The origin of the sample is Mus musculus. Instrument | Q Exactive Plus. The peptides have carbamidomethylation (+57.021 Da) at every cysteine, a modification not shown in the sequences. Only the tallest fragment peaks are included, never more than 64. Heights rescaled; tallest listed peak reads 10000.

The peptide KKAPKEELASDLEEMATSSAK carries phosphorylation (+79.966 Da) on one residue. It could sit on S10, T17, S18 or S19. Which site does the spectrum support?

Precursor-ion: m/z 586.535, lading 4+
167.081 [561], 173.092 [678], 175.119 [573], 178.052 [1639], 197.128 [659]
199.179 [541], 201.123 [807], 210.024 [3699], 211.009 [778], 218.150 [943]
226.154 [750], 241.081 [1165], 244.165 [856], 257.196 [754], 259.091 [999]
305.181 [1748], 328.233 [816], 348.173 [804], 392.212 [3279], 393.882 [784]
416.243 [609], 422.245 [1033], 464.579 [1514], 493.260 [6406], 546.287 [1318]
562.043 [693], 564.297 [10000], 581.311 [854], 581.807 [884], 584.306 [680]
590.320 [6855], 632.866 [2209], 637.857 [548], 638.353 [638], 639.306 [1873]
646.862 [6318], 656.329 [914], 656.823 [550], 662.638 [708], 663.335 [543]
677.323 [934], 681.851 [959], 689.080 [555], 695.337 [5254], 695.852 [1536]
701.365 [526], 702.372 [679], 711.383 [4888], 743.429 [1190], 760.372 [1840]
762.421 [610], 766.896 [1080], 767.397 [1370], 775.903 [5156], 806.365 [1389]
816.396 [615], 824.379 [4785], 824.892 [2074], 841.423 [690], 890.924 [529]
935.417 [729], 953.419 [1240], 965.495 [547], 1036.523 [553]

The modification must be on S10, not on T17, to fit y5+ at 493.260, y6+ at 564.297 and y7+ at 695.337. S10 accounts for y5+ at 493.260, y6+ at 564.297 and y7+ at 695.337, which S18 cannot do. y5+ at 493.260, y6+ at 564.297 and y7+ at 695.337: consistent with S10, not with S19. The site turns out to be S10: KKAPKEELAS[+79.9663]DLEEMATSSAK.

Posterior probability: 0.99
Peak assignments: [(173.09, "internal AT"), (201.12, "y2-NH3+"), (218.15, "y2+"), (226.15, "internal PK"), (241.08, "internal EE-H2O"), (257.20, "b2+"), (259.09, "internal EE"), (305.18, "y3+"), (328.23, "b3+"), (348.17, "y7++"), (392.21, "y4+"), (493.26, "y5+"), (546.29, "y6-H2O+"), (562.04, "precursor-H3PO4++++"), (564.30, "y6+"), (590.32, "b11-H3PO4++"), (639.31, "b11++"), (646.86, "b12-H3PO4++"), (677.32, "y7-H2O+"), (695.34, "y7+"), (695.85, "b12++"), (711.38, "b13-H3PO4++"), (760.37, "b13++"), (775.90, "b14-H3PO4++"), (806.37, "y8-H2O+"), (824.38, "y8+"), (824.89, "b14++"), (841.42, "b15-H3PO4++"), (935.42, "y9-H2O+"), (953.42, "y9+")]